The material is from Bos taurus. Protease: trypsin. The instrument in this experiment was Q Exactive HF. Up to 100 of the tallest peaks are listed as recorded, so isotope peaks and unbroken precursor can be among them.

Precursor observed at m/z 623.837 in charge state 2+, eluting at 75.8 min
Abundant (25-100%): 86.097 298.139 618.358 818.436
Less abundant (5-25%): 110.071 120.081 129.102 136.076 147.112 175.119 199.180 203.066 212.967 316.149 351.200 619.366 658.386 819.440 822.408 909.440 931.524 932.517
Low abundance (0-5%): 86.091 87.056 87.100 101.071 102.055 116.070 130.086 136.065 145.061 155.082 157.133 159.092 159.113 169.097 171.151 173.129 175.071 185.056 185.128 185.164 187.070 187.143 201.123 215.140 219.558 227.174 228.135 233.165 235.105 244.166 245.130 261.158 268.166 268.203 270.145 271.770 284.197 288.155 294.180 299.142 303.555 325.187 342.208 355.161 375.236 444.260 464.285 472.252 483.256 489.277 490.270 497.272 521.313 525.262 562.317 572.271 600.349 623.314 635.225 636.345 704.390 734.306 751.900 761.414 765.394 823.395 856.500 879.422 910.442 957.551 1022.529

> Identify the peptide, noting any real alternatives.
DSLLGE(+14.02)PGLGFK
Certainty: 90%

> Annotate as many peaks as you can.
86.097 imm. L/I, 87.100 imm. L/I+i, 120.081 imm. F, 129.102 y1-H2O, 130.086 y1-NH3, 147.112 y1, 155.082 int(PG), 173.129 int(SL-CO), 175.071 a2, 185.056 b2-H2O, 199.180 int(LL-CO), 201.123 int(SL), 203.066 b2, 227.174 int(LL), 228.135 int(GLG), 268.166 int(PGL), 284.197 int(LLG), 288.155 a3, 294.180 y2, 298.139 b3-H2O, 299.142 b3-H2O+i, 316.149 b3, 325.187 int(PGLG), 351.200 y3, 355.161 int(GE(+14.02)PG), 464.285 y4, 472.252 int(PGLGF), 618.358 y6, 619.366 y6+i, 761.414 y7, 818.436 y8, 819.440 y8+i, 931.524 y9

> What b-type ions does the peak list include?
b2 and b3.

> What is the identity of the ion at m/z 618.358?
That peak, m/z 618.358, is y6: the last 6 residues (PGLGFK), charge 1+.

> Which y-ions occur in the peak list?
y1, y2, y3, y4, y6, y7, y8 and y9.

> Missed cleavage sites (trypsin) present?
Missed sites: 0.